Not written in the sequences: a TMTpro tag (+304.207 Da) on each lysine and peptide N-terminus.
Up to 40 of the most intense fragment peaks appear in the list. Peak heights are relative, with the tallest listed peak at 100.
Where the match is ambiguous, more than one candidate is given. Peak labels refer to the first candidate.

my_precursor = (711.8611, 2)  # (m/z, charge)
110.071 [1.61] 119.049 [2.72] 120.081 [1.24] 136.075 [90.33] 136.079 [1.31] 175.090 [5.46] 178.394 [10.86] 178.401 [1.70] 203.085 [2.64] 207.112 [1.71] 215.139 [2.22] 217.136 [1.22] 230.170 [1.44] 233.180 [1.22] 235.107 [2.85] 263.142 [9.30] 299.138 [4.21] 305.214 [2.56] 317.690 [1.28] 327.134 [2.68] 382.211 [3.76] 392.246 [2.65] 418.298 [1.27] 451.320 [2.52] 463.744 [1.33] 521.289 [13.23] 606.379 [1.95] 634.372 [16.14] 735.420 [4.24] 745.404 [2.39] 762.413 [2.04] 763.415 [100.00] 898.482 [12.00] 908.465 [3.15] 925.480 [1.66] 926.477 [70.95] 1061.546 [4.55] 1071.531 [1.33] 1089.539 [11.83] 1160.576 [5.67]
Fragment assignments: y2 +ML (263.142), b1 +S (392.246), b2 +E (521.289), b3 +L (634.372), b4 +E (763.415), b5 +Y (926.477), b6 +Y (1089.539), b7 +A (1160.576), b4-H2O (745.404), b5-H2O (908.465), b6-H2O (1071.531), a3 (606.379), a4 (735.420), a5 (898.482), a6 (1061.546), internal AM-CO (175.090), internal AM (203.085), internal YA-CO (207.112), internal YA (235.107), internal YY-CO (299.138), internal YY (327.134), imm Y (136.075), cleaved tag (305.214)
Candidates, best first:
1. SELEYYAML	99%
Calculated mass: 1421.7073 Da | Share of listed intensity explained: 90% | Protein: Large ribosomal subunit protein eL30 (RPL30, P14120) | Species: Saccharomyces cerevisiae | Specificity: one end was not made by the enzyme | Order not fixed by the main ion series: M8-L9

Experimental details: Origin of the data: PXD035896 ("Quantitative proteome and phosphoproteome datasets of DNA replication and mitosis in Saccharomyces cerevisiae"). Derived from Saccharomyces cerevisiae. Cells harvested by centrifugation, rinsed with 20% TCA, digested, TMT-labelled and multiplexed; proteome and phosphopeptide-enriched fractions analysed on Orbitrap Fusion Lumos and Orbitrap Eclipse. Sample conditions: strain: W303; material: cells; genotype: wild type; medium: YEPD (yeast extract, peptone, glucose); method: TMT isobaric labelling. Digestion was done with trypsin. The fragmentation method was HCD.